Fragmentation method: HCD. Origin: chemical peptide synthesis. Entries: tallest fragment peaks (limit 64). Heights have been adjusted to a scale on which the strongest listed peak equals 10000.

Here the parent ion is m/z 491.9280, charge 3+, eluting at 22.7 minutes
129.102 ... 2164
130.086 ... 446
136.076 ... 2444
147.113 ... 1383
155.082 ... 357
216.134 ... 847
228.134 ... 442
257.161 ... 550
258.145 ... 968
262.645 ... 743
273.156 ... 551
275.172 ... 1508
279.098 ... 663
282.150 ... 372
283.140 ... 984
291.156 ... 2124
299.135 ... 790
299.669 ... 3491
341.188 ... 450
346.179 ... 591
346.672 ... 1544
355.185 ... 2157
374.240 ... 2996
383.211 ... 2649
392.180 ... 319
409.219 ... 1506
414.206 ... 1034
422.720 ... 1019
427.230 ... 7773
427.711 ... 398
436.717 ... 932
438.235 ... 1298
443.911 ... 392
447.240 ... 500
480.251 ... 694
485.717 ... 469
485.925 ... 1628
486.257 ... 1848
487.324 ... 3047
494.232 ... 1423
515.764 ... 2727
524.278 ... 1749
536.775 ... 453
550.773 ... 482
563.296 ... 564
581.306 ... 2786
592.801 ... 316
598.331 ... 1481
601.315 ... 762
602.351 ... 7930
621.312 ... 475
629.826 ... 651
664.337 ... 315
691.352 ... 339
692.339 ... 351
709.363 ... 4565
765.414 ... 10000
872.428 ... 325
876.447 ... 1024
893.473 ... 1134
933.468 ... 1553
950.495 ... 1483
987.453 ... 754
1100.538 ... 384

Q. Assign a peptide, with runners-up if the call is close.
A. KSGPGPGQYDIVQK, 0.99

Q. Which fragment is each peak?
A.
129.102  y_1-H2O
130.086  y_1-NH3
136.076  imm(Y)
147.113  y_1
155.082  internal-GP
216.134  b_2
228.134  internal-VQ
257.161  y_2-H2O
258.145  y_2-NH3
262.645  b_6(2+)
273.156  b_3
275.172  y_2
279.098  internal-YD
282.150  b_7-H2O(2+)
283.140  internal-PGQ
291.156  b_7(2+)
299.135  internal-SGPG
346.179  b_8-H2O(2+)
346.672  b_8-NH3(2+)
355.185  b_8(2+)
374.240  y_3
383.211  y_6(2+)
392.180  internal-YDI
409.219  b_5-H2O
427.230  b_5
427.711  b_9-H2O(2+)
436.717  b_9(2+)
438.235  y_7-H2O(2+)
447.240  y_7(2+)
485.717  b_10-NH3(2+)
485.925  prec-H2O(3+)
486.257  prec-NH3(3+)
487.324  y_4
494.232  b_10(2+)
515.764  y_9-NH3(2+)
524.278  b_6
550.773  b_11(2+)
563.296  b_7-H2O
581.306  b_7
592.801  y_11-NH3(2+)
601.315  y_11(2+)
602.351  y_5
621.312  y_12-NH3(2+)
629.826  y_12(2+)
664.337  b_13(2+)
691.352  b_8-H2O
692.339  b_8-NH3
709.363  b_8
765.414  y_6
872.428  b_9
876.447  y_7-NH3
893.473  y_7
933.468  y_8-NH3
950.495  y_8
987.453  b_10
1100.538  b_11

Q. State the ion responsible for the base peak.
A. The m/z 765.414 peak is y_6, meaning the last 6 residues (YDIVQK), charge 1+.